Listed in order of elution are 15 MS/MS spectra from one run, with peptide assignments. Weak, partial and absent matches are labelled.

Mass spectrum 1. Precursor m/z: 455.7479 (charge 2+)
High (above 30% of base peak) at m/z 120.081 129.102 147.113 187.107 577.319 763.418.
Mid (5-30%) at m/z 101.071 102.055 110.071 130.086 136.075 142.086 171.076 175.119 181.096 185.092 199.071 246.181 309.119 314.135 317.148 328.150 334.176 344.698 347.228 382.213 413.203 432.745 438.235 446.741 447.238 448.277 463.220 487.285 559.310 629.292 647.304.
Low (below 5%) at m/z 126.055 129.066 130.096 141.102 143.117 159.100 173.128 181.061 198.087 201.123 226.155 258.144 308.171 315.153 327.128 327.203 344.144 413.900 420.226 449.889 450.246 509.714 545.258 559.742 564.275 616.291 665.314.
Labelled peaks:
y1: 147.113
y2: 246.181
y3: 347.228
y4: 448.277
y5: 577.319
y6: 763.418
y6 2+: 382.213
b2: 334.176
b3: 463.220
b5: 665.314
y1-H2O: 129.102
y1-NH3: 130.086
y5-H2O: 559.310
b2-NH3: 317.148
b5-H2O: 647.304
p-H2O 2+: 446.741
p-NH3 2+: 447.238
int(TV-CO): 173.128
int(TV): 201.123
E immonium: 102.055
F immonium: 120.081
Assignment: FK(cm)ETTVK
Match confidence: 75%
Observed mass: 909.481 Da

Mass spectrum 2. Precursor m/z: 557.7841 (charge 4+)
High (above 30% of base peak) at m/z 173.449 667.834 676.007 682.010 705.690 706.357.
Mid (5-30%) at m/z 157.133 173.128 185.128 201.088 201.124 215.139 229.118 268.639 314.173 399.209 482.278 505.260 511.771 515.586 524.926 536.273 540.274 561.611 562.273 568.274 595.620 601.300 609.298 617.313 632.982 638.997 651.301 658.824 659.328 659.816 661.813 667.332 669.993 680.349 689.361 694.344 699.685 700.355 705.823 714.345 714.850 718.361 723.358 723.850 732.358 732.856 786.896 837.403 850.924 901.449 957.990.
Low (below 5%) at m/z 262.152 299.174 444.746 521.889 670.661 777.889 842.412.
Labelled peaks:
y2: 262.152
y3: 399.209
y4: 536.273
y4 2+: 268.639
y5: 651.301
y6: 837.403
y8 2+: 540.274
y10 2+: 661.813
y11 2+: 718.361
y12 2+: 786.896
y12 3+: 524.926
y13 2+: 850.924
y14 2+: 901.449
y14 3+: 601.300
y15 2+: 957.990
y15 3+: 638.997
y16 3+: 682.010
y17 3+: 705.690
b2: 185.128
b3: 314.173
y12-H2O 2+: 777.889
y13-NH3 2+: 842.412
b8-H2O 2+: 444.746
a2: 157.133
int(AE): 201.088
int(LT): 215.139
Assignment: IAELTQHLQDNKK(cm)DHHSR
Match confidence: 70%
Observed mass: 2227.107 Da

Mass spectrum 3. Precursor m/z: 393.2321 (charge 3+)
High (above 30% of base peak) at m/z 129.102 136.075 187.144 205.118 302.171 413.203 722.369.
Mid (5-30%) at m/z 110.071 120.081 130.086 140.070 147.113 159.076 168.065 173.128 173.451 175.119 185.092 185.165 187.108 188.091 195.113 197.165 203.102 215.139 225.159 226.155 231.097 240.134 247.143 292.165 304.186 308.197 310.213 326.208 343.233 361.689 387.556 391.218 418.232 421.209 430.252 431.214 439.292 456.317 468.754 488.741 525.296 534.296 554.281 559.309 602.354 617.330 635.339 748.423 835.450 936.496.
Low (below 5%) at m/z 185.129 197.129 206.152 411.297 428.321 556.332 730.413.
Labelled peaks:
y1: 205.118
y2: 302.171
y3: 431.214
y4: 559.309
y5: 722.369
y5 2+: 361.689
y6: 835.450
y6 2+: 418.232
y7: 936.496
y7 2+: 468.754
y8 2+: 525.296
b3: 343.233
b4: 456.317
y1-H2O: 187.108
y1-NH3: 188.091
y3-H2O: 413.203
b2-NH3: 225.159
b3-NH3: 326.208
b4-NH3: 439.292
b5-NH3: 602.354
b7-NH3 2+: 430.252
a4: 428.321
p-NH3 3+: 387.556
int(IT-CO): 187.144
int(IT-H2O): 197.129
int(IT): 215.139
int(YK): 292.165
int(YKE): 421.209
Y immonium: 136.075
Assignment: KITIYKEPK(cm)
Match confidence: 75%
Observed mass: 1176.674 Da

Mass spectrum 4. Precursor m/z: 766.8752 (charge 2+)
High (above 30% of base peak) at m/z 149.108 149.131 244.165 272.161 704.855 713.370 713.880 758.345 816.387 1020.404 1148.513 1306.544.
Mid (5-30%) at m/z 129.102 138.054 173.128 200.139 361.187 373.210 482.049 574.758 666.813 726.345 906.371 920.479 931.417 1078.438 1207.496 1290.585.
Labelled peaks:
y2: 244.165
y3: 373.210
y8: 906.371
y9: 1020.404
y10: 1148.513
y10 2+: 574.758
y12 2+: 666.813
b3: 272.161
y1-H2O: 129.102
a2: 173.128
Assignment: SLAIKNN(deam)SDTDEPK
Match confidence: 80%
Alternatives: SLAIKN(deam)NSDTDEPK 5%
Same sequence; the site is what is uncertain.
Observed mass: 1531.736 Da

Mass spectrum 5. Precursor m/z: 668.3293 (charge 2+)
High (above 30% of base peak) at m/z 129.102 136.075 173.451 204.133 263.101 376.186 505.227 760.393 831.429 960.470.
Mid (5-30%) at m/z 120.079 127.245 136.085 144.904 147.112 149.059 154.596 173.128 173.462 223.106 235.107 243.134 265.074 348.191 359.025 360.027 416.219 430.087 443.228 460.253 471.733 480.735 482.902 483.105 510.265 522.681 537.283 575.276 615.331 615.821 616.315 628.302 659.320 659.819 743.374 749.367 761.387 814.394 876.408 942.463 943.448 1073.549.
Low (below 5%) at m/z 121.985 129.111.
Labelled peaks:
y1: 147.112
y2: 204.133
y4: 460.253
y5: 575.276
y7: 760.393
y8: 831.429
y8 2+: 416.219
y9: 960.470
y9 2+: 480.735
y10: 1073.549
y10 2+: 537.283
b2: 263.101
b3: 376.186
b4: 505.227
b7: 761.387
b8: 876.408
y1-H2O: 129.102
y4-NH3: 443.228
y8-NH3: 814.394
y9-H2O: 942.463
y9-NH3: 943.448
y9-H2O 2+: 471.733
b7-H2O: 743.374
a2: 235.107
a3: 348.191
p-H2O 2+: 659.320
p-NH3 2+: 659.819
int(IE): 243.134
Y immonium: 136.075
Assignment: (fo)-AYIEAGKDQQGK
Match confidence: 90%
Matched intensity: 74%; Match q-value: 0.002; Taxon: [Clostridium] asparagiforme; Observed mass: 1334.644 Da; Residues the ladder does not order: A1-Y2, G6-K7

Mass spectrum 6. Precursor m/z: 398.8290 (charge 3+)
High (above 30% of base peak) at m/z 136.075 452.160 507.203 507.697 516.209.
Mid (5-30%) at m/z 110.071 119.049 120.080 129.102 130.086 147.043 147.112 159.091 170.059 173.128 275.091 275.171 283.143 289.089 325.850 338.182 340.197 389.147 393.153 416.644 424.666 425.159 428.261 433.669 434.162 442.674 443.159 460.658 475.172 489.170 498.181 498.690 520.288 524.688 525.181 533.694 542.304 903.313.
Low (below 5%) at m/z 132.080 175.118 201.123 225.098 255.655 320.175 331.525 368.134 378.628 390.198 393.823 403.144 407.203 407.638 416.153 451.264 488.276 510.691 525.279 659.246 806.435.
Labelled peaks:
y1: 147.112
y3: 275.171
y4: 390.198
y8 2+: 442.674
y9 2+: 516.209
y1-H2O: 129.102
y1-NH3: 130.086
y2-NH3: 201.123
y8-H2O 2+: 433.669
y8-NH3 2+: 434.162
y9-H2O 2+: 507.203
y9-NH3 2+: 507.697
a2: 283.143
p-NH3 3+: 393.153
F immonium: 120.080
Y immonium: 136.075
Assignment: YFNNVEDGAK, carrying a calcium ion in place of two protons (+37.947 Da) at an undetermined site
Match confidence: 90%
Taxon: Enterocloster citroniae; Observed mass: 1193.465 Da

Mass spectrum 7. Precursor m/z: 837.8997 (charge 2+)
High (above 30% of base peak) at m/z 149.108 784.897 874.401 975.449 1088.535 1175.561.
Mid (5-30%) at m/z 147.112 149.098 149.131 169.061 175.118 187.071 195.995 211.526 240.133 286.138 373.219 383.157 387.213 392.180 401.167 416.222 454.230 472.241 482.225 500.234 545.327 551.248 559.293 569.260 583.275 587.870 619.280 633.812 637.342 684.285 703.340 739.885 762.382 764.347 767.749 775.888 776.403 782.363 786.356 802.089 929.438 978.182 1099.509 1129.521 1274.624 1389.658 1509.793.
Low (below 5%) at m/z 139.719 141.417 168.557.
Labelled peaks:
y1: 175.118
y3: 373.219
y6: 703.340
y8: 874.401
y9: 975.449
y10: 1088.535
y11: 1175.561
y12: 1274.624
y13: 1389.658
b2: 187.071
b3: 286.138
b4: 401.167
b5: 500.234
b2-H2O: 169.061
b4-H2O: 383.157
b5-H2O: 482.225
b6-H2O: 569.260
a5: 472.241
Assignment: EGVDVSITGNS(fo)TNPTR
Match confidence: 70%
Alternatives: EGVDVSITGNST(fo)NPTR 20%
Same sequence; the site is what is uncertain.
Observed mass: 1673.785 Da

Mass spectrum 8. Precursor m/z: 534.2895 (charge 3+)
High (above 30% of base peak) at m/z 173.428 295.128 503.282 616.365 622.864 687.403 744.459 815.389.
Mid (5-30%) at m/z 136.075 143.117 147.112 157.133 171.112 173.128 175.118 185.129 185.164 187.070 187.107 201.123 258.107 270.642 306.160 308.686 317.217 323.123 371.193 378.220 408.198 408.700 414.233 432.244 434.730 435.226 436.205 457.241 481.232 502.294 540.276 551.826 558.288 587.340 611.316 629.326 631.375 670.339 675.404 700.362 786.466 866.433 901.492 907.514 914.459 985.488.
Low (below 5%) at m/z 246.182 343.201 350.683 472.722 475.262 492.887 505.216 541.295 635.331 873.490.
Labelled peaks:
y1: 147.112
y2: 246.182
y3: 317.217
y4: 432.244
y5: 503.282
y6: 616.365
y6 2+: 308.686
y7: 687.403
y8: 786.466
y9: 901.492
b4: 457.241
b5: 558.288
b6: 629.326
b7: 700.362
b7 2+: 350.683
b8: 815.389
b8 2+: 408.198
b9: 914.459
b10: 985.488
y4-H2O: 414.233
b5-H2O: 540.276
b5-H2O 2+: 270.642
b6-H2O: 611.316
b6-H2O 2+: 306.160
int(VA-CO): 143.117
int(AI-CO): 157.133
int(VA): 171.112
int(VT-CO): 173.128
int(AI): 185.129
int(AD): 187.070
int(VT): 201.123
int(AAD): 258.107
int(AIAD): 371.193
Assignment: K(cm)GNVTAADVAIADAVK
Match confidence: 75%
Observed mass: 1599.847 Da

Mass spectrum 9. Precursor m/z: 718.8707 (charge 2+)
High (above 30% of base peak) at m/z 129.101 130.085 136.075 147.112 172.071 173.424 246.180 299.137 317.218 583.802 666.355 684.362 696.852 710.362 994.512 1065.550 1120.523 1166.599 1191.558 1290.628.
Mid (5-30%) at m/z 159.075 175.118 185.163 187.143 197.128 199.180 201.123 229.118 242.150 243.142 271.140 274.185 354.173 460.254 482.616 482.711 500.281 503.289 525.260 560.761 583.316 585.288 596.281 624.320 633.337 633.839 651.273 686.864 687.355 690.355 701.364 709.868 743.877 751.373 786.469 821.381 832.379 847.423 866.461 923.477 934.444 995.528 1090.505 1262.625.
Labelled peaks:
y1: 147.112
y2: 246.180
y3: 317.218
y8: 786.469
y9: 923.477
y10: 994.512
y11: 1065.550
y12: 1166.599
y12 2+: 583.802
y13 2+: 633.337
y14 2+: 690.355
b2: 172.071
b3: 271.140
b7: 651.273
b9: 821.381
b12: 1120.523
b13: 1191.558
b14: 1290.628
y1-H2O: 129.101
y1-NH3: 130.085
b4-H2O: 354.173
a3: 243.142
a14: 1262.625
p-H2O 2+: 709.868
p-NH3 2+: 710.362
int(VT): 201.123
y13 2+ isotope: 633.839
Assignment: GNVTAADVAIADAVK with a sodium ion in place of a proton (+21.982 Da) (unlocalised)
Match confidence: 90%
Taxon: Enterocloster citroniae; Observed mass: 1435.727 Da

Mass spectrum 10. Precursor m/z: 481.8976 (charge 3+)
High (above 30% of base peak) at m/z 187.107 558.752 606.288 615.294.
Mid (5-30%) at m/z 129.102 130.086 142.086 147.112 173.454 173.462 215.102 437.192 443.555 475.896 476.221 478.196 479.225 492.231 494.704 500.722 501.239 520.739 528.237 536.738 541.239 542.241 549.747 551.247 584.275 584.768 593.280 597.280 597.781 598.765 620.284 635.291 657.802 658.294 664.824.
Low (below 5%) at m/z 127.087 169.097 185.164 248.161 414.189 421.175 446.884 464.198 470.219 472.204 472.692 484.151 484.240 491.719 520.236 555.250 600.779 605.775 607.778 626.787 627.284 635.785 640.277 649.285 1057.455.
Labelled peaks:
y1: 147.112
y2: 248.161
y9 2+: 558.752
y10 2+: 615.294
y11 2+: 664.824
y11 3+: 443.555
b2: 215.102
y1-H2O: 129.102
y1-NH3: 130.086
y9-H2O 2+: 549.747
y10-H2O 2+: 606.288
a2: 187.107
p-H2O 3+: 475.896
p-NH3 3+: 476.221
Assignment: DVIDFVNNIQTK plus a calcium ion in place of two protons (+37.947 Da), site not determined
Match confidence: 30%
Observed mass: 1442.671 Da

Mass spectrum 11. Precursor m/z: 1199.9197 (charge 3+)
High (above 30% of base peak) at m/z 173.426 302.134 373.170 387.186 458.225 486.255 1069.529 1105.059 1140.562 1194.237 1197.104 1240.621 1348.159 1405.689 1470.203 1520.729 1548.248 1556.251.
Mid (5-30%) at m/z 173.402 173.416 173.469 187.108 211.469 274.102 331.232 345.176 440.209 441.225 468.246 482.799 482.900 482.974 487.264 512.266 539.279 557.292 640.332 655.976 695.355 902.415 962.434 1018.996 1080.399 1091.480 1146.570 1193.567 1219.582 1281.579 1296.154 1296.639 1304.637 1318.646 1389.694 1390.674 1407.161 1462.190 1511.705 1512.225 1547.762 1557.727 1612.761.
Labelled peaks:
y3: 331.232
y9: 962.434
y10: 1091.480
y11: 1219.582
y12: 1318.646
y13: 1389.694
y13 2+: 695.355
y19 2+: 1018.996
y20 2+: 1069.529
y21 2+: 1105.059
y22 2+: 1140.562
y23 2+: 1197.104
y24 2+: 1240.621
y25 2+: 1304.637
y26 2+: 1348.159
y27 2+: 1405.689
y28 2+: 1470.203
y29 2+: 1520.729
y30 2+: 1556.251
b2: 187.108
b3: 302.134
b4: 373.170
b5: 486.255
b6: 557.292
b9: 902.415
y25-NH3 2+: 1296.154
y29-H2O 2+: 1511.705
y29-NH3 2+: 1512.225
y30-NH3 2+: 1547.762
b5-H2O: 468.246
b6-H2O: 539.279
b7-H2O: 640.332
a4: 345.176
p-H2O 3+: 1193.567
int(SDA): 274.102
int(SDAL): 387.186
Assignment: VSDALATEDSQSLAATTYGNIVAVKEGEENSDAIK picked at isotope +1
Match confidence: 99%
Matched intensity: 70%; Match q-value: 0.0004; Taxon: Enterocloster hominis; Observed mass: 3596.737 Da (M+1 peak); Residues the ladder does not order: V1-S2, T17-V22, G27-D32, A33-K35

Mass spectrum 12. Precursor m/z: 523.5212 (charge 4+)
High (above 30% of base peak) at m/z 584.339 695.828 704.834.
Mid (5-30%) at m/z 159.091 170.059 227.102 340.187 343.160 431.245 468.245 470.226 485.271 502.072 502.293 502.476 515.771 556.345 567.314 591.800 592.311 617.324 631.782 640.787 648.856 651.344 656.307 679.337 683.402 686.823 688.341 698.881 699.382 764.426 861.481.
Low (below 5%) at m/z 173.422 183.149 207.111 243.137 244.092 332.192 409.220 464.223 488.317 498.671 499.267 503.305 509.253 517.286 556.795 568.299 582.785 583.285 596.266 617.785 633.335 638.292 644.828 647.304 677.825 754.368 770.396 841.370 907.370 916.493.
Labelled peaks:
y3: 332.192
y5: 502.293
y6: 617.324
y12 2+: 656.307
y13 2+: 704.834
y14 2+: 754.368
b4: 485.271
b4 2+: 243.137
b5: 584.339
b6: 683.402
b11 2+: 644.828
b12 2+: 688.341
y11-H2O 2+: 582.785
y12-H2O 2+: 647.304
y13-H2O 2+: 695.828
b3-NH3: 340.187
b4-NH3: 468.245
b5-NH3: 567.314
b12-H2O 2+: 679.337
a5: 556.345
int(PE): 227.102
int(DQ): 244.092
int(DQV): 343.160
y11-H2O 2+ isotope: 583.285
Assignment: KIDQVVPEIIDSVDGLNAK and a calcium ion in place of two protons (+37.947 Da), position not fixed by the fragments
Match confidence: 90%
Taxon: Enterocloster citroniae; Observed mass: 2090.056 Da

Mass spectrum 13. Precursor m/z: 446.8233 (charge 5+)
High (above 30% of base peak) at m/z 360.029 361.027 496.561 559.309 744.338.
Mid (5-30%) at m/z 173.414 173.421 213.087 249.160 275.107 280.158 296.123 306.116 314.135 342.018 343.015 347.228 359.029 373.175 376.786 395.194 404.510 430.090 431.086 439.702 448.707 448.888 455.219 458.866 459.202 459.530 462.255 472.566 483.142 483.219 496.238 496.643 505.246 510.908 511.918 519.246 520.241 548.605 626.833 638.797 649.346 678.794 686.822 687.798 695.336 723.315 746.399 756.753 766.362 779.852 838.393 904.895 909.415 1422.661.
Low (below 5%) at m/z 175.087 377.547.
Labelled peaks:
y3: 347.228
y4: 462.255
y5: 559.309
y5 2+: 280.158
y8 2+: 448.707
y9 2+: 505.246
b6: 838.393
b7: 909.415
b7 2+: 455.219
b8 2+: 519.246
b12 2+: 744.338
b13 2+: 779.852
y8-H2O 2+: 439.702
y9-H2O 2+: 496.238
a2: 249.160
int(PDT-H2O): 296.123
int(PDT): 314.135
Assignment: LYRPFC(cm)AQALIDAIPDTVK, carrying a calcium ion in place of two protons (+37.947 Da) at an undetermined site
Match confidence: 40%
Observed mass: 2229.080 Da

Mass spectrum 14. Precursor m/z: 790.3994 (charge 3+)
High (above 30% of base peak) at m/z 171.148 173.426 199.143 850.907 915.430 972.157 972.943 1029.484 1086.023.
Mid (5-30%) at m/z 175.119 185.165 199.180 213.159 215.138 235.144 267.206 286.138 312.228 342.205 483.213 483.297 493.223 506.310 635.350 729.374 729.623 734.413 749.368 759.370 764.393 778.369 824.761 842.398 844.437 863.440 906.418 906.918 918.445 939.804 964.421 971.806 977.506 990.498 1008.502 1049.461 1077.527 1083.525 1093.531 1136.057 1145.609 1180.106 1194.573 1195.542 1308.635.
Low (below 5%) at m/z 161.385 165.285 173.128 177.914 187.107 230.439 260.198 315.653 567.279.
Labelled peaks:
y1: 175.119
y4: 506.310
y5: 635.350
y6: 734.413
y8: 977.506
y15 2+: 850.907
y16 2+: 915.430
y17 2+: 972.943
y18 2+: 1029.484
y19 2+: 1086.023
b2: 199.143
b3: 312.228
y15-NH3 2+: 842.398
y16-H2O 2+: 906.418
y16-NH3 2+: 906.918
y17-NH3 2+: 964.421
a2: 171.148
int(VI-CO): 185.165
int(VI): 213.159
int(LT): 215.138
int(PTS): 286.138
int(ILD): 342.205
Assignment: VVILDEPTSSLTDNEVEALFR + a sodium ion in place of a proton (+21.982 Da) (site open)
Match confidence: 90%
Taxon: [Clostridium] asparagiforme; Observed mass: 2368.176 Da

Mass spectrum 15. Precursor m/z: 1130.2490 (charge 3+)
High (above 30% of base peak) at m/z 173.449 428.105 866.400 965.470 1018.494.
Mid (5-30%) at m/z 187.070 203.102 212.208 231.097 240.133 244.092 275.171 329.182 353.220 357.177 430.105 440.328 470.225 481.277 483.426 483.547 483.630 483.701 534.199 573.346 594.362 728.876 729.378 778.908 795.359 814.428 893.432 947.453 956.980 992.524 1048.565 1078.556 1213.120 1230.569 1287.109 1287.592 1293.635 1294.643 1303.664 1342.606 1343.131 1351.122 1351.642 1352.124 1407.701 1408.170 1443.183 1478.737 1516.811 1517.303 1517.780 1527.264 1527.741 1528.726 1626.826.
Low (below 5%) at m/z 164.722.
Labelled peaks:
y3: 275.171
y7: 795.359
y8: 866.400
y9: 965.470
y10: 1078.556
y12: 1293.635
y28 2+: 1516.811
b2: 187.070
b3: 244.092
b4: 357.177
b15: 1626.826
b20 2+: 1048.565
a4: 329.182
y12 isotope: 1294.643
y28 2+ isotope: 1517.303
Assignment: DAGIPTFLIDREINAEGVAISQIVANN(deam)YQGAK
Match confidence: 40%
Alternatives: DAGIPTFLIDREINAEGVAISQIVAN(deam)NYQGAK 40%; DAGIPTFLIDREINAEGVAISQIVANNYQ(deam)GAK 5%
Same sequence; the site is what is uncertain.
Taxon: Enterocloster hominis; Observed mass: 3387.725 Da

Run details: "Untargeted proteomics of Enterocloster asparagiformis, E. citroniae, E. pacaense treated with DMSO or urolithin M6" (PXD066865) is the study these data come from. The sample: material: cell lysate; treatment: vehicle (DMSO); time: 4 h. enzyme=trypsin. The mass spectrometer was Orbitrap Fusion.